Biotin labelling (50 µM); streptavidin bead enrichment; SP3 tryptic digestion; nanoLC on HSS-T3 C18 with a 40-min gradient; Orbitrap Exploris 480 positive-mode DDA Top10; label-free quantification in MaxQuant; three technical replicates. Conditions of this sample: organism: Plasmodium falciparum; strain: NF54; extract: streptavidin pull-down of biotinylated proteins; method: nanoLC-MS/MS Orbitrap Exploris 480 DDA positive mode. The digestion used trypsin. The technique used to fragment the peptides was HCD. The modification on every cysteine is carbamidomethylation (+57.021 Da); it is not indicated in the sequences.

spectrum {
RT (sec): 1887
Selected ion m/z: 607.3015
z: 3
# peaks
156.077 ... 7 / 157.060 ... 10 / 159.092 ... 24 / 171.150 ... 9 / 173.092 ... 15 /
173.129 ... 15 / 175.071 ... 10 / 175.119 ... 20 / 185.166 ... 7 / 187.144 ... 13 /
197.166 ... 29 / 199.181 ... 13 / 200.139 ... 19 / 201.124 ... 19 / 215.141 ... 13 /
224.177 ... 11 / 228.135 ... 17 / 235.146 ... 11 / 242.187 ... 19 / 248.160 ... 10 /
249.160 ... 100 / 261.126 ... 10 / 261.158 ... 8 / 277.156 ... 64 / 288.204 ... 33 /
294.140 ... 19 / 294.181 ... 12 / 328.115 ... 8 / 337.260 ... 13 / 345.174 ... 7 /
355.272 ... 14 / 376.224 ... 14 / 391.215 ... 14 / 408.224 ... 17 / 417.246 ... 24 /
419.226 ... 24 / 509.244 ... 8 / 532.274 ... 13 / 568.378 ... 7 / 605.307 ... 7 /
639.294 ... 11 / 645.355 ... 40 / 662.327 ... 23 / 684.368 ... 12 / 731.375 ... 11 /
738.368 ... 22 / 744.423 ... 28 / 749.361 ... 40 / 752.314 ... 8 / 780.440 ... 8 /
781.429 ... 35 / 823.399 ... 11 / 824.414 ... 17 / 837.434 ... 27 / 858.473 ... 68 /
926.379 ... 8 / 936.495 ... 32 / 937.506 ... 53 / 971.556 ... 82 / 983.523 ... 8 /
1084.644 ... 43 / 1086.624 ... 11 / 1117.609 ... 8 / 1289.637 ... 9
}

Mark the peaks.
157.060 [b2-H2O], 175.071 [b2], 261.158 [y4++], 277.156 [y2-NH3], 294.181 [y2], 391.215 [y6++], 408.224 [y3], 684.368 [y5], 781.429 [y6], 823.399 [y13++], 926.379 [b8], 1289.637 [y10]

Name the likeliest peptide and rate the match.
1. SSENIHEELPYINFK, probability 0.99

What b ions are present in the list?
b2 and b8.

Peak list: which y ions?
y2, y3, y4, y5, y6, y10 and y13.